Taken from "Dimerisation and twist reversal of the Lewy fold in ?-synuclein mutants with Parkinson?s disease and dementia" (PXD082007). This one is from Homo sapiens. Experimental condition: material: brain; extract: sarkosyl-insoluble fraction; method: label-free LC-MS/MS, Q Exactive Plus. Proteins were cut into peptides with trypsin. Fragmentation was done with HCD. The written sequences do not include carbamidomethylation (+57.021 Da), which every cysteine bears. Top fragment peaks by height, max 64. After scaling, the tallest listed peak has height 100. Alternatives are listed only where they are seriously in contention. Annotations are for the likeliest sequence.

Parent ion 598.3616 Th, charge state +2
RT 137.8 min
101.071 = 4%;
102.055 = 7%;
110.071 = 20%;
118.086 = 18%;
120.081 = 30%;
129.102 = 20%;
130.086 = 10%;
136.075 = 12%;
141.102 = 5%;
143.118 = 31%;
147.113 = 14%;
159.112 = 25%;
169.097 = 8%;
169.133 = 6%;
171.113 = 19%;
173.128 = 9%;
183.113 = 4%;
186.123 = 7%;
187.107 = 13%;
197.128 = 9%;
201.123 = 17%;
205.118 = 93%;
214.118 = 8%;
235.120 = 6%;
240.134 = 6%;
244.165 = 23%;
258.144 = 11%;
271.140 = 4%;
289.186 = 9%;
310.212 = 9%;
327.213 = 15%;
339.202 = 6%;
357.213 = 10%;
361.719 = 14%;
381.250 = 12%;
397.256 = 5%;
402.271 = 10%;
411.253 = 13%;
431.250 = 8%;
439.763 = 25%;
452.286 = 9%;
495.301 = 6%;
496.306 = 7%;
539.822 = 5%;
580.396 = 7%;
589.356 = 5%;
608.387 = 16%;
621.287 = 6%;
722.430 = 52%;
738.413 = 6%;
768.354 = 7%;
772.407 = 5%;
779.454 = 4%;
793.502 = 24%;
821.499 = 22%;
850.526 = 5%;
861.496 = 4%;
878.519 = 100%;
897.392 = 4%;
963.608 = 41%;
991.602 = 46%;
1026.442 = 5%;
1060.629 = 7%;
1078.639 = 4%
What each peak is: y1 +V (118.086), y2 +S (205.118), b2 +GI (171.113), b3 +R (327.213), b5 +PA (495.301), b6 +I (608.387), b7 +N (722.430), b7(2+) (361.719), b8 +V (821.499), b8(2+) (411.253), b9 +G (878.519), b9(2+) (439.763), b10 +L (991.602), b10(2+) (496.306), b11 +S (1078.639), b11(2+) (539.822), y2-18 (187.107), y4-18 (357.213), b9-17 (861.496), b9-17(2+) (431.250), b11-18 (1060.629), a2 (143.118), a6 (580.396), a8 (793.502), a9 (850.526), a10 (963.608), parent-18(2+) (589.356), int. PA-28 (141.102), int. PA (169.097), int. LS-28 (173.128), int. LS-18 (183.113), int. NV-28 (186.123), int. LS (201.123), int. NV (214.118), int. GLS-18 (240.134), int. GLS (258.144), int. NVG (271.140)
ID: GIRPAINVGLSV
Assignment confidence: 0.99
Modified residues: none | Molecular formula: C53H94N16O15 | Theoretical neutral mass: 1194.7085 Da | Matched intensity: 71% | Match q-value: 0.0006 | Protein match: ATP synthase F(1) complex subunit alpha, mitochondrial (ATP5F1A, P25705) | Protein positions: 403-414 | Protein's organism: Homo sapiens